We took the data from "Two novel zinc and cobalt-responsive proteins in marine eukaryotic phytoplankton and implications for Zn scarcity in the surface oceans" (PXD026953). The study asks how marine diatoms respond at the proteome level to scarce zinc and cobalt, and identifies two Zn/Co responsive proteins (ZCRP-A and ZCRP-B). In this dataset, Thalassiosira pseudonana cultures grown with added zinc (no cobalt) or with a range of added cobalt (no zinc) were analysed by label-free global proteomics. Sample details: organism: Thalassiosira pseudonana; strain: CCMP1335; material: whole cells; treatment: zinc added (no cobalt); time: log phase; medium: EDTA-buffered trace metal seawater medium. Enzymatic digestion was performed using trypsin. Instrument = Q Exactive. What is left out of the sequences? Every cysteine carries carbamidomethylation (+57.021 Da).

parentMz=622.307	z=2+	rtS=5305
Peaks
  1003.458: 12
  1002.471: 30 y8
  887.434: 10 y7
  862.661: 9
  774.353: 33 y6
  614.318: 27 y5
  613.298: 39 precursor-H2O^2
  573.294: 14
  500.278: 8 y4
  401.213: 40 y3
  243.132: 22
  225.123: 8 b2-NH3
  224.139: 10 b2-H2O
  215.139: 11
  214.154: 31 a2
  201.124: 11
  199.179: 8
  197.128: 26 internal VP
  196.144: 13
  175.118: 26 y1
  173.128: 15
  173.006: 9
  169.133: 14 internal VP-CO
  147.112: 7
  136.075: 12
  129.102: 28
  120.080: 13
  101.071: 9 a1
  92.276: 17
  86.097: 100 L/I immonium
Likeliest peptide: QLDLCNVPER (99%)
PTMs: only the fixed ones | Explained intensity: 67% | Cleavages seen: 7 of 9 | Protein: Aspartate-ammonia ligase (ASA, B8CCA0) | Observed mass: 1242.599 Da